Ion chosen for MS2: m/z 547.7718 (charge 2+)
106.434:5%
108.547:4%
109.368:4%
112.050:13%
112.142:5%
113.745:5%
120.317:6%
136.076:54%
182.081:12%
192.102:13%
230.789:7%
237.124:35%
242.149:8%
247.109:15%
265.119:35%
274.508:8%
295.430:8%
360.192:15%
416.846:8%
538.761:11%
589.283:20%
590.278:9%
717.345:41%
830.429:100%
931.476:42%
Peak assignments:
y5	589.283
y6 +Q	717.345
y7 +L	830.429
y8 +T	931.476
b2 +YT	265.119
b2-H2O	247.109
b3-H2O	360.192
a2	237.124
int(LQ)	242.149
imm. Y	136.076
ID: YTLQDETPK
Confidence in the match: 99%
Chemical formula: C48H75N11O18
Monoisotopic mass: 1093.5292 Da
Error: -0.1 ppm
Bonds covered: 4 of 8
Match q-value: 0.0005
From protein: Uncharacterized protein (FEAC_24890, A0A0D8FRP0)
Residues: 11-19
Species: Ferrimicrobium acidiphilum

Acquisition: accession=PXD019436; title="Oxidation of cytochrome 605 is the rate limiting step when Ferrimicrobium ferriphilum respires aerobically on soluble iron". Sampled organism(s): Ferrimicrobium acidiphilum DSM 19497. Sample conditions: strain: DSM 19497; material: cells. enzyme=trypsin. Fragmentation was carried out by HCD, with Orbitrap Fusion as the instrument.